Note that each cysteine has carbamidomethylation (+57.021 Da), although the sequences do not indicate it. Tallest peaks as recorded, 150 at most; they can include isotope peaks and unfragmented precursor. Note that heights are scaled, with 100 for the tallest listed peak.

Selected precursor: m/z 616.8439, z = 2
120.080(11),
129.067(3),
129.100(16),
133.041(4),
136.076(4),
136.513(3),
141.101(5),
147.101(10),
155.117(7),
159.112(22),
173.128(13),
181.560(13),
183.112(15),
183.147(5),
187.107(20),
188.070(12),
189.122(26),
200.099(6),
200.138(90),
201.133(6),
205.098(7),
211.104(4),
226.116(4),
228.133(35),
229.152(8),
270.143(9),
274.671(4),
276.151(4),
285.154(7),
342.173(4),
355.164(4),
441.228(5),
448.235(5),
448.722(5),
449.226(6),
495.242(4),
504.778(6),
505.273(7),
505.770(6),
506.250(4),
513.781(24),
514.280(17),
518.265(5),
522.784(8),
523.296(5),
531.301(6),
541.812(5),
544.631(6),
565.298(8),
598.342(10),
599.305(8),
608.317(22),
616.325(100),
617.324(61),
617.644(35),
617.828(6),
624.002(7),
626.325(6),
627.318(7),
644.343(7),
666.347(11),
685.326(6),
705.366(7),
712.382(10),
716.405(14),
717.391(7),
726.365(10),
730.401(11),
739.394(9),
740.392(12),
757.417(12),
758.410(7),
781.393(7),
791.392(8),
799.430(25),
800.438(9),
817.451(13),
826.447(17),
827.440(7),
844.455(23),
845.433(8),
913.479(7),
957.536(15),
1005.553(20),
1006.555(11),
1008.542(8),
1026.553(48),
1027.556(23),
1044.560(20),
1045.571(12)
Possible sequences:
  NLGGSKSISISVA (0.99)
Modified residues: none
Chemical formula: C52H93N15O19
Share of listed intensity explained: 41%
Cleavages seen: 7 of 12
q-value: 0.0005
From protein: Keratin, type II cytoskeletal 1 (KRT1, P04264)
Organism: Homo sapiens
Precursor neutral mass: 1231.673 Da
Order taken from the database: N1-L2, S5-I8, V12-A13
Peaks accounted for: 189.122 is y2, 276.151 is y3, 1005.553 is y11, 228.133 is b2, 285.154 is b3, 342.173 is b4, 757.417 is b8, 844.455 is b9, 957.536 is b10, 1044.560 is b11, 522.784 is b11++, 211.104 is b2-NH3, 626.325 is b7-H2O, 739.394 is b8-H2O, 740.392 is b8-NH3, 826.447 is b9-H2O, 1026.553 is b11-H2O, 513.781 is b11-H2O++, 200.138 is a2, 159.112 is internal SV-CO, 187.107 is internal SV, 514.280 is b11-H2O++ 13C, 1006.555 is y11 13C, 1027.556 is b11-H2O 13C, 1045.571 is b11 13C

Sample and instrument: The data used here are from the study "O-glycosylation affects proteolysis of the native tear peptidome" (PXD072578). This one is from Homo sapiens. The sample: material: tear fluid; extract: endogenous peptides (10 kDa filtrate). No protease digestion was performed before the peptides were measured. Instrument used: Orbitrap Eclipse. Fragmentation used: HCD.